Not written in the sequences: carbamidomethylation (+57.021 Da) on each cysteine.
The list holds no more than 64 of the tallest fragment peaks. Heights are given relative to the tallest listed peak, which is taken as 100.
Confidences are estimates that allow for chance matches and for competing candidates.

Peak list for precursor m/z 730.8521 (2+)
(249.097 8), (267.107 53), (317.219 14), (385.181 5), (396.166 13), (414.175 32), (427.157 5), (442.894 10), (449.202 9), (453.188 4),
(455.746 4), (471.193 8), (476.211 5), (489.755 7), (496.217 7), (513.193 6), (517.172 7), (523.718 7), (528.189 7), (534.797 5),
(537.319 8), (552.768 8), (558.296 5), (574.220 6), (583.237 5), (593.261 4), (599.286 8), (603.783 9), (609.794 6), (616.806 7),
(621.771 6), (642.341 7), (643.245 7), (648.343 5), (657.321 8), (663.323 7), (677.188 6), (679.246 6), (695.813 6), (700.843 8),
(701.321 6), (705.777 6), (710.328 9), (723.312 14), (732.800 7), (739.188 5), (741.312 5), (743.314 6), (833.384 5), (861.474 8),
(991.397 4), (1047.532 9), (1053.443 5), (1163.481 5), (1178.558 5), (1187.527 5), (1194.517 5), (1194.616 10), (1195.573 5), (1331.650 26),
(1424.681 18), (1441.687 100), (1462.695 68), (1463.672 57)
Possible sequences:
* EHFGETNETVGLK: secure
Modified residues: none
Elemental formula: C63H97N17O23
Share of listed intensity explained: 26%
Bonds covered: 6 of 12
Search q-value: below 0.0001
Protein: L-erythrulose-1-phosphate isomerase (eryH, P0C119)
Neutral mass: 1459.690 Da
Order not fixed by the main ion series: T6-V10, G11-K13
Annotation: 249.097 -> b2-H2O, 267.107 -> b2, 317.219 -> y3, 396.166 -> b3-H2O, 414.175 -> b3, 453.188 -> b4-H2O, 471.193 -> b4, 657.321 -> y12-H2O²⁺, 861.474 -> y8, 1047.532 -> y10, 1194.616 -> y11, 1331.650 -> y12

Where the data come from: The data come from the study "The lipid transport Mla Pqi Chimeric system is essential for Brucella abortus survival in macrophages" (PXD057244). The material is from Brucella abortus. The sample: material: cell lysate; extract: Strep-tag affinity pull-down of MpcA (MagStrep XT beads). Enzyme: trypsin. The data come from timsTOF Pro.